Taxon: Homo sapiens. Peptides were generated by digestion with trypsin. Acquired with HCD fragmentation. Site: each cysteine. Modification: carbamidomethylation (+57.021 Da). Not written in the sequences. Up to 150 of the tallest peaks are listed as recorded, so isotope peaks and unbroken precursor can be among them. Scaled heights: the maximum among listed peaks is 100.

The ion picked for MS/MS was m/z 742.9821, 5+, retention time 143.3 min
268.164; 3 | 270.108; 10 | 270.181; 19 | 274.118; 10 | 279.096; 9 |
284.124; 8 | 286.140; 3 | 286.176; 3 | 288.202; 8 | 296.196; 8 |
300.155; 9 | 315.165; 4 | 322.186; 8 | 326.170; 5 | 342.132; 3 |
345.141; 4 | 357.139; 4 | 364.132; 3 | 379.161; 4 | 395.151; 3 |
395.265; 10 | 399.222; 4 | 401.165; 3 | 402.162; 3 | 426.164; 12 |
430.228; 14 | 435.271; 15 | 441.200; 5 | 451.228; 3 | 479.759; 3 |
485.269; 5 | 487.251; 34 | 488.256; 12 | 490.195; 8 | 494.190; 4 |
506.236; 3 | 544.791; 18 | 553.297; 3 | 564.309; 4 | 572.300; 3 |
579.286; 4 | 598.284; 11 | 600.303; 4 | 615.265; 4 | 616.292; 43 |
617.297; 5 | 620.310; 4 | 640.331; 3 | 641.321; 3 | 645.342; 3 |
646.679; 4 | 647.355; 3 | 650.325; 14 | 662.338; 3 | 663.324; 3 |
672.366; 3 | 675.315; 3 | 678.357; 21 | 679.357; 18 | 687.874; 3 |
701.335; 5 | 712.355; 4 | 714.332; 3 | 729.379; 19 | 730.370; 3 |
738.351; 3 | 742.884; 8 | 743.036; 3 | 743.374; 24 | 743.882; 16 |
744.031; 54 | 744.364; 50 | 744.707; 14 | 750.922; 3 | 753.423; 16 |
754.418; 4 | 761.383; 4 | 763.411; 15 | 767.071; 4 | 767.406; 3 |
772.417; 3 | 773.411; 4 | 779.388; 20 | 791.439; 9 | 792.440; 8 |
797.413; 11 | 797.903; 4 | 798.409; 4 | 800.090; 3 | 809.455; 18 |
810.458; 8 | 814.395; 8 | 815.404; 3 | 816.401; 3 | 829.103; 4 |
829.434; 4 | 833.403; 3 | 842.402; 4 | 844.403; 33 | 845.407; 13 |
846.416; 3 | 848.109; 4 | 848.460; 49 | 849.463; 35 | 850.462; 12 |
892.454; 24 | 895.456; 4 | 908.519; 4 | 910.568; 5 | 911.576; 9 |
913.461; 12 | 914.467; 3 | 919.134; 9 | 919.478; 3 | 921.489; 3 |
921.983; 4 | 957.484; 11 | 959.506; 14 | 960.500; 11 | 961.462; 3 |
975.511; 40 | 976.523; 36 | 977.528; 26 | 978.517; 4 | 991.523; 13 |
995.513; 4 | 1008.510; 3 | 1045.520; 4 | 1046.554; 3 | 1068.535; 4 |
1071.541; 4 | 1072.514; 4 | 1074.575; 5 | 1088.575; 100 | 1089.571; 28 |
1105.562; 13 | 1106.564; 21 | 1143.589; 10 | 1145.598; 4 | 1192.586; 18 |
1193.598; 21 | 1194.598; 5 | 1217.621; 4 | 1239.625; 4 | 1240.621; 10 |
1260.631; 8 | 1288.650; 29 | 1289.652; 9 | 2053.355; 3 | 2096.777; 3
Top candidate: [Acetyl]-DFPLSGYVELRYDDEVKRVVAEPVELAQEFR
Reliability: probable
Close rivals: none found
Elemental formula: C168H256N42O53; Monoisotopic mass: 3709.8628 Da; Error: +3.0 ppm; Bonds covered: 11 of 30; Protein: NADH dehydrogenase [ubiquinone] iron-sulfur protein 3, mitochondrial (NDUFS3, O75489); Precursor neutral mass: 3709.874 Da; Order not shown by the fragments: D1-P3, L4-V20, F30-R31
Matched peaks: y2 +FR (322.186), y3 +E (451.228), y4 +Q (579.286), y5 +A (650.325), y6 +L (763.411), y7 +E (892.454), y8 +V (991.523), y9 +P (1088.575), y9++ (544.791), y10 +E (1217.621), y11 +A (1288.650), b3 +[Acetyl]-DFP (402.162), y9-NH3 (1071.541), y10-H2O++ (600.303), y19-NH3++ (1106.564), int VVA (270.181), int VAE (300.155), int EPV (326.170), int VVAE (399.222), y9 13C (1089.571), y11 13C (1289.652)